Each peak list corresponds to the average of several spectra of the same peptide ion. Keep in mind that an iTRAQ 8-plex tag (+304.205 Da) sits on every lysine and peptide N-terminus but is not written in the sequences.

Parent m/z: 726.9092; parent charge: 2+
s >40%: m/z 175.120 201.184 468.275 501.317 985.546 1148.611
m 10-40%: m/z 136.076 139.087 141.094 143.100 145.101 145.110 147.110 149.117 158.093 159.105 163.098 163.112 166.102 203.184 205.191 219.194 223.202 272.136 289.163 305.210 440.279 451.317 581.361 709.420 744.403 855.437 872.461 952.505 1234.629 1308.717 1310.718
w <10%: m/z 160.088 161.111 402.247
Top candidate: YIQGADVINR
Match confidence: 99%
Modified residues: only the fixed ones; Elemental formula: C57[13C]7H105N18[15N]O19; Calculated mass: 1451.8039 Da; Bond coverage: 7 of 9; Residues whose order the peaks leave open: G4-D6
Fragment annotation: 136.08 -> imm. Y | 158.09 -> y1-NH3 | 175.12 -> y1 | 272.14 -> y2-NH3 | 289.16 -> y2 | 305.21 -> tag ion | 402.25 -> y3 | 440.28 -> a1 | 468.28 -> b1 | 501.32 -> y4 | 581.36 -> b2 | 709.42 -> b3 | 744.40 -> y7 | 855.44 -> y8-NH3 | 872.46 -> y8 | 952.51 -> b6 | 985.55 -> y9

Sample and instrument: In terms of species, the sample is from Escherichia coli. The fragments were produced by HCD.